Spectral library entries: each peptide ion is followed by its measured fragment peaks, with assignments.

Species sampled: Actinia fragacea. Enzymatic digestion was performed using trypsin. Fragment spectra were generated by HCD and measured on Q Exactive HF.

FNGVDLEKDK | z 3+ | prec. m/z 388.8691
102.056:48 (imm(E))
103.055:26
110.072:190
120.081:1000 (imm(F))
129.103:443 (y1-H2O)
130.087:135 (y1-NH3)
136.076:107
143.118:38
147.113:239 (y1)
156.077:23
157.098:44
157.134:136
159.113:44
165.103:50
171.077:28
171.113:25
172.072:64
173.129:56
175.119:106
185.129:27
185.165:24
187.108:27 (y3-NH3^2)
197.129:39
199.181:23
201.124:90
212.103:42
215.140:40
217.084:30
217.098:61
218.151:23
225.099:54
226.119:74
240.135:38
242.187:24
244.166:28
258.145:38
260.197:53
262.140:44 (y2)
264.110:28
271.141:23 (NGV internal)
276.110:48
276.156:27
288.203:34
294.120:51
303.202:47
312.131:51
325.188:50
371.205:24
371.231:26 (LEK internal)
374.198:30 (y6^2)
416.288:29
439.267:55
452.244:36 (y8^2)
460.314:58
500.752:36 (y9-NH3^2)
501.263:34 (y4-H2O)
519.277:56 (y4)
526.299:43
531.292:25
632.361:59 (y5)
636.309:29
740.466:210
747.389:157 (y6)
806.416:26
Probability correct: 0.99

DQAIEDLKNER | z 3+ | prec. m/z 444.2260
101.072:78 (imm(Q))
102.056:178 (imm(E))
110.072:162
115.087:165
120.081:238
129.066:74
129.103:934
130.087:234
131.082:118
131.118:83
133.061:466
136.076:389
143.082:103
147.113:614
157.134:723
159.077:76
167.056:130
175.119:340 (y1)
183.150:161
185.129:642
187.145:91
199.072:86
201.124:141
215.139:179
218.151:144
227.067:126 (b2-NH3)
242.150:104
242.187:168
243.134:109
244.093:261 (b2)
260.197:1000
298.213:140
304.163:84 (y2)
330.196:212 (y5^2)
331.234:87
359.029:841
373.281:80
387.709:101 (y6^2)
408.230:97
418.206:249 (y3)
452.230:287 (y7^2)
496.252:92
508.772:219 (y8^2)
533.268:88
544.292:177 (y9^2)
546.299:224 (y4)
558.250:81
558.327:171
592.271:114
632.326:218
646.352:214
659.316:155
659.384:228 (y5)
672.404:85
676.290:188
705.357:161
729.320:85
745.409:173
757.385:75 (y6-NH3)
759.461:77
774.341:101
774.413:299 (y6)
789.369:119
903.453:324 (y7)
Probability correct: 0.99

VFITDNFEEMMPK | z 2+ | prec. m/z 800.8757
104.053:69 (imm(M))
110.072:64
120.081:744 (imm(F))
129.102:129 (y1-H2O)
130.087:64 (y1-NH3)
136.076:114
147.113:121 (y1)
159.092:39
171.113:39
173.129:167
175.120:60
185.165:35
187.145:59 (IT-CO internal)
201.124:172
210.311:94
210.323:75
215.139:100 (IT internal)
217.082:63 (TD internal)
219.150:885 (a2)
226.156:63 (y2-H2O)
228.135:95
229.118:35
233.165:115 (FI-CO internal)
244.093:39
244.166:423 (y2)
247.144:1000 (b2)
260.197:34
261.160:72 (FI internal)
271.177:87
272.172:37
299.172:81
303.794:37
331.126:35 (TDN internal)
360.229:46 (b3)
362.208:34 (FIT internal)
375.206:151 (y3)
403.229:52
506.246:89 (y4)
559.318:98
607.236:40
635.231:66
635.288:88 (y5)
672.403:77
736.276:43
764.329:103 (y6)
785.483:91
848.490:43
850.291:63
867.314:102
911.396:67 (y7)
971.585:55
1025.439:110 (y8)
1083.522:65
1091.574:34
1100.622:71
1140.474:151 (y9)
1204.650:57
1215.650:41
1241.517:363 (y10)
1302.689:175
1354.597:148 (y11)
1355.607:157 (y11 isotope)
1356.587:43
1401.750:61
Probability correct: 0.99

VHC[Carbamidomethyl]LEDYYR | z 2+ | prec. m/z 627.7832
102.056:99 (imm(E))
104.053:36
110.072:452 (imm(H))
113.156:42
120.081:169
129.103:296
130.087:54
133.043:56 (imm(C(cam)))
136.076:213 (imm(Y))
143.118:37
147.113:133
155.093:45
156.077:70
158.093:42 (y1-NH3)
164.119:72
166.061:445
169.097:75
171.113:61
172.072:52
173.129:46
175.119:188 (y1)
185.092:46
187.071:61
199.108:42
201.087:45
203.103:37
209.140:209 (a2)
215.139:38
219.150:77
220.108:272
227.103:39
231.098:38
237.135:642 (b2)
244.129:123
246.128:35
255.109:46
258.145:37
262.152:38
273.120:57
294.149:105
298.097:89 (HC[Carbamidomethyl] internal)
303.792:35
315.167:277
321.156:40 (y2-NH3)
369.177:39
397.166:153 (b3)
415.219:36
428.251:42
501.246:242 (y3)
518.189:47 (C[Carbamidomethyl]LED internal)
549.262:88
578.248:452 (y8^2)
616.272:72 (y4)
650.310:76
720.366:41
745.314:109 (y5)
833.451:39
858.400:318 (y6)
870.396:44
952.429:62
1000.415:43 (y7-H2O)
1001.404:104 (y7-NH3)
1007.478:35
1018.430:1000 (y7)
Probability correct: 0.99

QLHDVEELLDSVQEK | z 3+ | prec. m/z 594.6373
101.072:224 (a1)
102.055:256 (imm(E))
104.053:295
110.072:129 (imm(H))
120.081:763
127.087:148
129.103:310 (y1-H2O)
130.087:155 (y1-NH3)
136.076:281
147.113:330 (y1)
155.082:179
159.092:417
159.113:162
169.134:114
175.119:196
185.092:104
187.108:137
187.144:215
197.129:173
199.181:131
200.103:184
201.124:117
213.087:237
215.139:274
229.118:260
235.108:236
239.661:130
243.134:132
244.094:102
247.110:158
276.156:142 (y2)
289.195:549
303.796:135
307.143:135
313.188:102
326.171:237
386.204:181 (y3-H2O)
387.188:162 (y3-NH3)
404.214:141 (y3)
417.192:134 (b7-H2O^2)
444.245:169
503.280:115 (y4)
548.283:115
590.314:351 (y5)
605.376:249
606.370:110
692.337:221
701.383:346
705.341:1000 (y6)
722.343:128 (b6)
731.436:109
752.420:339
814.464:106
818.423:431 (y7)
823.378:175
834.361:219 (b7-NH3)
851.386:592 (b7)
851.484:134
931.513:155 (y8)
964.470:214 (b8)
973.556:126
1057.511:110
1079.592:114
1176.644:155
Probability correct: 0.99